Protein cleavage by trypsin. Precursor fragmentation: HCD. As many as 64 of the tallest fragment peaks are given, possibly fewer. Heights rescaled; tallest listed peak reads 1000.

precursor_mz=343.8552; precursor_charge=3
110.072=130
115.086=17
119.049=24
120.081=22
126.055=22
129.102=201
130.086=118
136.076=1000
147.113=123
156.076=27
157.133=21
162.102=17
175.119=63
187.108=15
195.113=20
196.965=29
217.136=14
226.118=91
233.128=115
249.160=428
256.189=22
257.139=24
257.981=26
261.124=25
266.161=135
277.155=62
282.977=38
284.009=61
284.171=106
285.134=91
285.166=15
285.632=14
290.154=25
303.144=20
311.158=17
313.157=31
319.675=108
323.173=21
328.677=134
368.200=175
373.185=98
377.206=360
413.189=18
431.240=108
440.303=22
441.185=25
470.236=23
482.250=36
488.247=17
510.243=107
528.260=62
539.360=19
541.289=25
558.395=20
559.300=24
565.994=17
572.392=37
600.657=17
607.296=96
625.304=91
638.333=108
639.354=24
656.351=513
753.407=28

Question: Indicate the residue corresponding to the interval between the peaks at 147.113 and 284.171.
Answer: The two peaks differ by 137.058; this matches histidine (H), residue mass 137.059.

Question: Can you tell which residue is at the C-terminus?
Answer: K, that is, lysine.

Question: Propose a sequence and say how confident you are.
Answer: IYPPQFHK (confidence 0.99)

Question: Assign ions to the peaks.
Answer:
m/z 110.07: H immonium
m/z 120.08: F immonium
m/z 129.10: y1-H2O
m/z 130.09: y1-NH3
m/z 136.08: Y immonium
m/z 147.11: y1
m/z 195.11: int. PP
m/z 226.12: int. PQ
m/z 233.13: int. YP-CO
m/z 249.16: a2
m/z 257.14: int. FH-CO
m/z 261.12: int. YP
m/z 266.16: y2-H2O
m/z 277.16: b2
m/z 284.17: y2
m/z 285.13: int. FH
m/z 323.17: int. PPQ
m/z 328.68: y5++
m/z 373.19: int. PQF
m/z 377.21: y6++
m/z 431.24: y3
m/z 470.24: int. PPQF
m/z 510.24: int. PQFH
m/z 541.29: y4-H2O
m/z 559.30: y4
m/z 607.30: int. PPQFH
m/z 656.35: y5
m/z 753.41: y6